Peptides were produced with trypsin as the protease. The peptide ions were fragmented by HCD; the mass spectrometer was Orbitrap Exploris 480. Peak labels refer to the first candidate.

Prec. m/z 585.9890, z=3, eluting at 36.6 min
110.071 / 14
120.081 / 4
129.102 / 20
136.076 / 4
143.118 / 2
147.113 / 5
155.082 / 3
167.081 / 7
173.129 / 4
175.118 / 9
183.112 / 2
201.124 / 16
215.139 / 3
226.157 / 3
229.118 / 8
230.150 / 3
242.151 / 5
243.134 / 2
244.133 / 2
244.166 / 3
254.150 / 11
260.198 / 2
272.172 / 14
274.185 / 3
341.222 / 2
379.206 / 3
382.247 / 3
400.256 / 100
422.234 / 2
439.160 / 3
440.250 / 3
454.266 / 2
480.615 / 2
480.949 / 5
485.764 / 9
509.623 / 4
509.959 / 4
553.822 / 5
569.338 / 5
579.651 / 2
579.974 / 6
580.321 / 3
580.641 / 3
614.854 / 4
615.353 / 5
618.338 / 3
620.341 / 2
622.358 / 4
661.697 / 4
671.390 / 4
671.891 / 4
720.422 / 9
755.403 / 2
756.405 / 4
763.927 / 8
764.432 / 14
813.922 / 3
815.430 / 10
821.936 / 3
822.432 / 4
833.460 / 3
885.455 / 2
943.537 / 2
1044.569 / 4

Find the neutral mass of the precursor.
The expression (m/z − 1.00728) × 3 evaluates to 1754.945 Da.

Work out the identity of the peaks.
147.113,y1
815.430,y8
943.537,y9
1044.569,y10
614.854,y12 2+
671.390,y13 2+
764.432,y15 2+
821.936,y16 2+
229.118,b2
129.102,y1-H2O
244.133,y5-H2O 2+
755.403,y15-H2O 2+
201.124,a2
579.974,prec-H2O 3+
580.321,prec-NH3 3+
615.353,y12 2+ 13C
671.891,y13 2+ 13C
822.432,y16 2+ 13C

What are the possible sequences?
LDGELAITKPNVSSPSK, probability 98%

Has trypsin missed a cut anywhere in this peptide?
Count: 0.